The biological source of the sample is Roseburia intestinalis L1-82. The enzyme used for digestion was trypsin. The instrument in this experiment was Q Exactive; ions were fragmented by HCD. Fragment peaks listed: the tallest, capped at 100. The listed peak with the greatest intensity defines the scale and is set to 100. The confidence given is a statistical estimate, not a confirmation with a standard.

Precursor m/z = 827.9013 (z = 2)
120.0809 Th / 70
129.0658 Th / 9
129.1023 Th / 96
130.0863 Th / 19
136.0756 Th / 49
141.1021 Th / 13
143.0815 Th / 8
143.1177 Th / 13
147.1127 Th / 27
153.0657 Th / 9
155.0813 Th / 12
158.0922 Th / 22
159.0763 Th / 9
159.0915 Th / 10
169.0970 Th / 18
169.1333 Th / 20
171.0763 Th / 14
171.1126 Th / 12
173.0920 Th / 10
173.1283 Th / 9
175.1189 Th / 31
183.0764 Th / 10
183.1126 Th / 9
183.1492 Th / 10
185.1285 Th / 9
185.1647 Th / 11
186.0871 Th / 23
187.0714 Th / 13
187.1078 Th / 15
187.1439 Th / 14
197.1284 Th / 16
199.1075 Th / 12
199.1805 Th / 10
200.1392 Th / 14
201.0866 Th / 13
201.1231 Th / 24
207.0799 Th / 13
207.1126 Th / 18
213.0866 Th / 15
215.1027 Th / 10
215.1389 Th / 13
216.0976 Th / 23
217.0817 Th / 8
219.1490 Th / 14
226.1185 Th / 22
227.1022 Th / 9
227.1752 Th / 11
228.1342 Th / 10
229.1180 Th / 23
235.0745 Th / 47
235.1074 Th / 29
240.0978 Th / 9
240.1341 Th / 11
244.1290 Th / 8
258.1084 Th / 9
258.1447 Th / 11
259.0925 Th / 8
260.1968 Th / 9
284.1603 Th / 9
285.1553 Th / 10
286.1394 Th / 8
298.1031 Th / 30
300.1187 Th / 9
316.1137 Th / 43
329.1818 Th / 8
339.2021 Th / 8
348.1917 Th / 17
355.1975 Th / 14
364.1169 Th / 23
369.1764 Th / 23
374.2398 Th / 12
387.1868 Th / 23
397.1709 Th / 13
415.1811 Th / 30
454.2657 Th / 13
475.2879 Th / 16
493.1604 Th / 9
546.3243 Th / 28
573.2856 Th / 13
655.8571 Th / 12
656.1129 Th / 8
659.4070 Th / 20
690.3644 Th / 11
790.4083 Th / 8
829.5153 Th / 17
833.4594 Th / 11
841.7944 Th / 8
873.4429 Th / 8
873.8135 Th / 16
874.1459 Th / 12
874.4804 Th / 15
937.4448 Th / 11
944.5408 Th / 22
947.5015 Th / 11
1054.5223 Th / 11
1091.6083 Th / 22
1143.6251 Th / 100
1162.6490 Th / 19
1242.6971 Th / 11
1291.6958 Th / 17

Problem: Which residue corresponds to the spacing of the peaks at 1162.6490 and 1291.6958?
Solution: Observed 129.0468, residue mass 129.0426, matched to glutamate (E).

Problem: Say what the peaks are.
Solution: 147.1127 is y1 +K; 260.1968 is y2 +L; 374.2398 is y3 +N; 475.2879 is y4 +T; 546.3243 is y5 +A; 659.4070 is y6 +I; 829.5153 is y8 +AV; 944.5408 is y9 +D; 1091.6083 is y10 +F; 1162.6490 is y11 +A; 1291.6958 is y12 +E; 235.0745 is b2 +M(+15.99)S; 364.1169 is b3 +E; 493.1604 is b4 +E; 129.1023 is y1-H2O; 130.0863 is y1-NH3; 171.0763 is b2-CH4SO; 300.1187 is b3-CH4SO; 207.0799 is a2; 286.1394 is int. DAV; 329.1818 is int. TNL; 120.0809 is imm(F)

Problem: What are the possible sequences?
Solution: {"M(+15.99)SEEAFDAVIATNLK": "99%"}